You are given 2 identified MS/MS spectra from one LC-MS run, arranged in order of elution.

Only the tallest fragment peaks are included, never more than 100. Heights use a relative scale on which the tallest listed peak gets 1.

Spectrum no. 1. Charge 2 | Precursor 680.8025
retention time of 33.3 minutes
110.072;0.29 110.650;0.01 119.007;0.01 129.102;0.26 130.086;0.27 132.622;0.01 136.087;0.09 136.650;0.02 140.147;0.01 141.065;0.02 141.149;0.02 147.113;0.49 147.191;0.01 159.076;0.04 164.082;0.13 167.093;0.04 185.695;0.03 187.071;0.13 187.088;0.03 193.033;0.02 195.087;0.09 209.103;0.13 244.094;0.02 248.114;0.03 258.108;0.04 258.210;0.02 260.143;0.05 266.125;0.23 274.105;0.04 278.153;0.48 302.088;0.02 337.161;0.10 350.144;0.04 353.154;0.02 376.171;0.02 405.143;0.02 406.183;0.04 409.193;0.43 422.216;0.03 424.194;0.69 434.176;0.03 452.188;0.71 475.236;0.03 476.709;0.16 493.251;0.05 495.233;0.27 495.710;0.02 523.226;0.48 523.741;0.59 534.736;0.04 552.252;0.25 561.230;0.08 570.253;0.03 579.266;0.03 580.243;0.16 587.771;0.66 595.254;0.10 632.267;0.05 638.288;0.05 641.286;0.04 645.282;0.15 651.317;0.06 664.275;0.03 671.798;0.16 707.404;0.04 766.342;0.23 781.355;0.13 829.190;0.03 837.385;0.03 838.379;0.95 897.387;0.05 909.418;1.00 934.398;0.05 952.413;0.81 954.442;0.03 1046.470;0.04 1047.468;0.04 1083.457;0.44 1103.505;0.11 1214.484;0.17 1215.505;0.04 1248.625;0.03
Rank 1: ADAGHAGVSAN(deam)MMK, probability 99%
Precursor mass error: -0.5 ppm
Residues the ladder does not order: V8-S9
Fragment annotation: 909.418 y9 | 838.379 y8 | 952.413 b11 | 452.188 b5 | 424.194 a5 | 587.771 y12^2 | 523.741 y10^2 | 147.113 y1 | 523.226 b6 | 278.153 y2 | 1083.457 b12 | 409.193 y3 | 110.072 Imm-H | 130.086 y1-NH3 | 495.233 a6 | 129.102 y1-H2O | 552.252 y11^2 | 266.125 internal-AGH | 766.342 b9 | 1214.484 b13 | 580.243 b7 | 671.798 parent-H2O^2 | 476.709 b11^2 | 645.282 y13^2 | 209.103 internal-HA | 187.071 b2 | 781.355 y7 | 1103.505 y11 | 595.254 y5 | 337.161 internal-AGHA | 195.087 internal-GH | 260.143 y2-H2O | 934.398 b11-H2O | 1047.468 y10+i | 1046.470 y10 | 159.076 a2 | 258.108 b3 | 274.105 internal-SAN(deam) | 167.093 internal-GH-CO | 837.385 b10 | 434.176 b5-H2O | 664.275 y6-H2O | 405.143 internal-SAN(deam)M | 244.094 internal-DAG

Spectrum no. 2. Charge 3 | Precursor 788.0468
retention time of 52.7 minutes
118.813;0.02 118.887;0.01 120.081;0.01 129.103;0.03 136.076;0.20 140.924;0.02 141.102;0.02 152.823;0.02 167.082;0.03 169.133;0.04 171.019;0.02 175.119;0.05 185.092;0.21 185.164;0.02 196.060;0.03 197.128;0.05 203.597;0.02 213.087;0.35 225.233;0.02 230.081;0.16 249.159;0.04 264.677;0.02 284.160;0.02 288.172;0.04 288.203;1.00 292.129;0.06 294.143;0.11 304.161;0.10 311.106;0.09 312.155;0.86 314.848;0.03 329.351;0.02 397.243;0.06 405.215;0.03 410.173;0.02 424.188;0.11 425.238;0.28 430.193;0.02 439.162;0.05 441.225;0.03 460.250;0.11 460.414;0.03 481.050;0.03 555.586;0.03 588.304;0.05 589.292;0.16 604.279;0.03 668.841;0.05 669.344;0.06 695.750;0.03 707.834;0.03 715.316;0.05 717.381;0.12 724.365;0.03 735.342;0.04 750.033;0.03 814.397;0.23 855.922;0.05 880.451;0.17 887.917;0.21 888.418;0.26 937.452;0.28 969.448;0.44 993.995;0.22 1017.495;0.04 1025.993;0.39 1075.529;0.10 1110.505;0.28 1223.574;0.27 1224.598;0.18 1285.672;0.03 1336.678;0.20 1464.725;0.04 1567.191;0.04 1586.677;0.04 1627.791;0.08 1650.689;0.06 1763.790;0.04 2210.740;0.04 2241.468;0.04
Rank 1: DPVLYM(ox)YQLLDDYKEGDLR, probability 99%
Precursor mass error: -0.5 ppm
Residues the ladder does not order: D1-P2, G16-D17
Fragment annotation: 288.203 y2 | 312.155 b3 | 969.448 y15^2 | 1025.993 y16^2 | 213.087 b2 | 937.452 y15-CH4SO^2 | 425.238 b4 | 1110.505 y9 | 888.418 y14^2+i | 814.397 y13^2 | 993.995 y16-CH4SO^2 | 887.917 y14^2 | 185.092 a2 | 136.076 Imm-Y | 1336.678 y11 | 880.451 y7 | 589.292 y5 | 717.381 y6 | 460.250 y4 | 424.188 internal-LYM(ox) | 294.143 b3-H2O | 1075.529 y17^2 | 311.106 internal-YM(ox) | 1627.791 y13 | 292.129 internal-YQ | 397.243 a4 | 669.344 y11^2+i | 588.304 b5 | 175.119 y1 | 197.128 internal-PV | 855.922 y14-CH4SO^2 | 439.162 internal-M(ox)YQ | 668.841 y11^2 | 735.342 b6 | 1464.725 y12 | 169.133 internal-PV-CO | 405.215 internal-YQL | 430.193 internal-KEGD | 284.160 a3

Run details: The biological source of the sample is Homo sapiens. Proteins were cut into peptides with trypsin. Fragmentation was done with HCD.